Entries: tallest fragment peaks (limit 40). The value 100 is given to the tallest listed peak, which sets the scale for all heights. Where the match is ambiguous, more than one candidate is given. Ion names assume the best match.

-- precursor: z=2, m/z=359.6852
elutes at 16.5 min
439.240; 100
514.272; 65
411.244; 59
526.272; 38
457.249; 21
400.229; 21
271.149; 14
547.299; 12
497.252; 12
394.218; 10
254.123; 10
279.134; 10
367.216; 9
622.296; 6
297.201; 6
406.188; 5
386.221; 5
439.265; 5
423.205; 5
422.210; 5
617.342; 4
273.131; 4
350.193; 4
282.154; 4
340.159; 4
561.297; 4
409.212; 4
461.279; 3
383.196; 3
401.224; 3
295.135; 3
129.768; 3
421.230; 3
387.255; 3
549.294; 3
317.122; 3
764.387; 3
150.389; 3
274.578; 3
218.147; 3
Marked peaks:
400.229 y4
457.249 y5
514.272 y6
383.196 y4-NH3
497.252 y6-NH3
Possible sequences:
  [+57.0215]-FGGPGAR - 0.85
  something else - 0.15
Modifications: carbamidomethylation on the N-terminus | Chemical formula: C31H47N11O9 | Matched intensity: 25% | Backbone bonds with an ion: 3 of 6 | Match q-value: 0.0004 | Protein: Small ribosomal subunit protein uS9 (RPS16, P62249) | Location: 132-138 | Protein's organism: Homo sapiens | Neutral mass: 717.356 Da

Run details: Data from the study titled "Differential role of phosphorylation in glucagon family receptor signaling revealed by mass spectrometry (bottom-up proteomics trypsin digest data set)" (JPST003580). The biological material was derived from Homo sapiens. Recorded for this sample: strain: FreeStyle 293-F; material: cells; treatment: biotinylated GCGR agonist; dose: 1 µM; time: 10 min. The proteins underwent trypsin digestion.